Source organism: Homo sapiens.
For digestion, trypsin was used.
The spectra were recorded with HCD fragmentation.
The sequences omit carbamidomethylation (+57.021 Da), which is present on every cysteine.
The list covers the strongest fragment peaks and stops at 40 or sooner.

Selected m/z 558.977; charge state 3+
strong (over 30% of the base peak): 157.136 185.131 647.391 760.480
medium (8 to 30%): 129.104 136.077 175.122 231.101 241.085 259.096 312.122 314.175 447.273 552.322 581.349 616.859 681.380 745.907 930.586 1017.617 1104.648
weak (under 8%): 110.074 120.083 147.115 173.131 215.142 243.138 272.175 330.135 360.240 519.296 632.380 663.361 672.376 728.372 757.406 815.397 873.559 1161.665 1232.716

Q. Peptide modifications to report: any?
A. Negative.

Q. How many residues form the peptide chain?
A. Residues: 17.

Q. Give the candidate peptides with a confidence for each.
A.
- ALEEAGSSGILSLSGRK (confidence 0.99)

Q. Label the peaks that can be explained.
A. a2 at 157.136 | y7 at 760.480 | y6 at 647.391 | b2 at 185.131 | y4 at 447.273 | y9 at 930.586 | y13++ at 616.859 | y15++ at 745.907 | internal EE at 259.096 | y10 at 1017.617 | y1-H2O at 129.104 | internal EE-H2O at 241.085 | y14++ at 681.380 | internal EE-CO at 231.101 | internal EEA-H2O at 312.122 | b3 at 314.175 | y11 at 1104.648 | internal LE-CO at 215.142 | y1 at 147.115 | internal LE at 243.138 | y3 at 360.240 | y12 at 1161.665 | y14-H2O++ at 672.376 | internal EEA at 330.135 | y8 at 873.559 | y13 at 1232.716

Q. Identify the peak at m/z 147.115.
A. Assignment for m/z 147.115: y1, i.e. the last residue (K), charge 1+.

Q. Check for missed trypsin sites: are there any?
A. 1 skipped, after R16.

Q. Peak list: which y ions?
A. y1, y3, y4, y6, y7, y8, y9, y10, y11, y12, y13, y14 and y15.

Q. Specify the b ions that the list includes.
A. b2 and b3.